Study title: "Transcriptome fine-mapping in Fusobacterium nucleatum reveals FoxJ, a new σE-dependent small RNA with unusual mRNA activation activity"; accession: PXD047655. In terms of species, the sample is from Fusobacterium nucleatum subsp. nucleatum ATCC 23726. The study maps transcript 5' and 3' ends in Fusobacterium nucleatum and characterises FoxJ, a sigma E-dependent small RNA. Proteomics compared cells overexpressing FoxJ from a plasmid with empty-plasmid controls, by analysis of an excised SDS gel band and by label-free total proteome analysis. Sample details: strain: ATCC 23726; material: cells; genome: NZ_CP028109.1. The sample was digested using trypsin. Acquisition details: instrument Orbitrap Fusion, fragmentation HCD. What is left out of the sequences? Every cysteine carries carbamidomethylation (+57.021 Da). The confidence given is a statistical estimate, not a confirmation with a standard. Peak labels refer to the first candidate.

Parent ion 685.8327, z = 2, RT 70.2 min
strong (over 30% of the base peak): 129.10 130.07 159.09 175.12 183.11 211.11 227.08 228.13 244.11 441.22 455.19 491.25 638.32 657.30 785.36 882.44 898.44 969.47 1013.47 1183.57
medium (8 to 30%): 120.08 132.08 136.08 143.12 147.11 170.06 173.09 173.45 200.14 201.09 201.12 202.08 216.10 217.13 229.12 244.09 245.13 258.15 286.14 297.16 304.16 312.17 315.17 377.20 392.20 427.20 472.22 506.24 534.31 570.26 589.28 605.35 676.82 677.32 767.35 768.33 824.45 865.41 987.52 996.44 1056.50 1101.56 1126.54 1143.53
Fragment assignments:
m/z 147.11: y1 +K
m/z 377.20: y3 +TE
m/z 491.25: y4 +N
m/z 638.32: y5 +F
m/z 882.44: y7 +PF
m/z 969.47: y8 +S
m/z 1056.50: y9 +S
m/z 1143.53: y10 +S
m/z 228.13: b2 +LN
m/z 315.17: b3 +S
m/z 129.10: y1-H2O
m/z 258.15: y2-H2O
m/z 865.41: y7-NH3
m/z 211.11: b2-NH3
m/z 297.16: b3-H2O
m/z 200.14: a2
m/z 677.32: parent-NH3++
m/z 392.20: int PFF
m/z 506.24: int PFFN
m/z 120.08: imm F
Leading candidate: LNSSSPFFNTEK (almost certain, 99%)
Mods: none; Formula: C61H91N15O21; Calculated mass: 1369.6514 Da; Precursor error: -0.4 ppm; Protein match: Autotransporter domain-containing protein (HMPREF0397_1414, D5RDX9); Measured neutral mass: 1369.651 Da
Probably mixed in: WGIDLQSEHER, charge 2, m/z 685.33; its peaks: y1 175.12, b2 244.11, y2 304.16, y3 441.22, b4 472.22, y4 570.26, y5 657.30, y6 785.36, y7 898.44, y8 1013.47, y9 1126.54, y10 1183.57